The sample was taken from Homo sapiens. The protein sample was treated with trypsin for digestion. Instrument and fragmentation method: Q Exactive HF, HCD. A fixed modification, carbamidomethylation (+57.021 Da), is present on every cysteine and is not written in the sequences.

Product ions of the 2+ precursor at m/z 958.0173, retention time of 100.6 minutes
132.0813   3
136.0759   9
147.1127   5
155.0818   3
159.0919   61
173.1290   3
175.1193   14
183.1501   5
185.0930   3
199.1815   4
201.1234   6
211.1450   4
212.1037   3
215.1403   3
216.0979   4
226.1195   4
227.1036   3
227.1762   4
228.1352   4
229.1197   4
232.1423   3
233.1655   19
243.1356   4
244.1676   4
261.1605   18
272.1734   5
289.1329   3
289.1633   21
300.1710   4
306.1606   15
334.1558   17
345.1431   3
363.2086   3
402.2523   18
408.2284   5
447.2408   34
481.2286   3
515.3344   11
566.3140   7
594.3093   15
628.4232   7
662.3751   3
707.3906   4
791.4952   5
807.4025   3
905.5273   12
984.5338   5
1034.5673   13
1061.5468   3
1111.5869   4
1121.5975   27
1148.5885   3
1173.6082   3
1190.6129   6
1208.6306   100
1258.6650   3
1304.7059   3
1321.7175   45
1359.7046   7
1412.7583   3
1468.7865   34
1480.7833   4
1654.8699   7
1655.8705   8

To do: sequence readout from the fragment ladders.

Neutral precursor mass: 1914.020 Da, from m/z 958.0173 at charge 2+.

y fragments, read from the C-terminus, starting with one water and one proton (19.018):
y1 175.1193: +156.1015 = R
y2 232.1423: +57.0230 = G
y3 289.1633: +57.0210 = G
y4 402.2523: +113.0890 = L/I
y5 515.3344: +113.0821 = L/I
y6 628.4232: +113.0888 = L/I
y8 905.5273: +277.1041 = a mass that would fit N + Y
y9 1034.5673: +129.0400 = E
y10 1121.5975: +87.0302 = S
y11 1208.6306: +87.0331 = S
y12 1321.7175: +113.0869 = L/I
y13 1468.7865: +147.0690 = F
y14 1654.8699: +186.0834 = W
Subtracting the last y ion from MH+: 260.16 = a mass that would fit F + L/I

b series, read from the N-terminus, beginning at a proton (1.007):
b2 261.1605: +260.1532 = a mass that would fit F + L/I
b3 447.2408: +186.0803 = W
b4 594.3093: +147.0685 = F
b5 707.3906: +113.0813 = L/I

These singly charged ions give only part of the sequence: [260.1532]WFLSSE[277.1041]LLLGGR. Each L may be isoleucine.

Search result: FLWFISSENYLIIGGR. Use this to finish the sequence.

- FL: calculated 260.152, observed 260.1532
- NY: calculated 277.106, observed 277.1041
Whole peptide: calculated 1914.004 Da, measured 1914.020.

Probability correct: 0.99
Fragment matches:
- 175.1193: y1 +R
- 232.1423: y2 +G
- 289.1633: y3 +G
- 402.2523: y4 +I
- 515.3344: y5 +I
- 628.4232: y6 +L
- 905.5273: y8 +NY
- 1034.5673: y9 +E
- 1121.5975: y10 +S
- 1208.6306: y11 +S
- 1321.7175: y12 +I
- 1468.7865: y13 +F
- 1654.8699: y14 +W
- 261.1605: b2 +FL
- 447.2408: b3 +W
- 594.3093: b4 +F
- 707.3906: b5 +I
- 1190.6129: y11-H2O
- 1304.7059: y12-NH3
- 233.1655: a2
- 566.3140: a4
- 173.1290: int. IS-CO
- 199.1815: int. LI-CO
- 201.1234: int. IS
- 227.1762: int. LI
- 228.1352: int. IGG
- 300.1710: int. LW
- 306.1606: int. WF-CO
- 334.1558: int. WF
- 136.0759: immonium Y
- 159.0919: immonium W
- 1655.8705: y14 isotope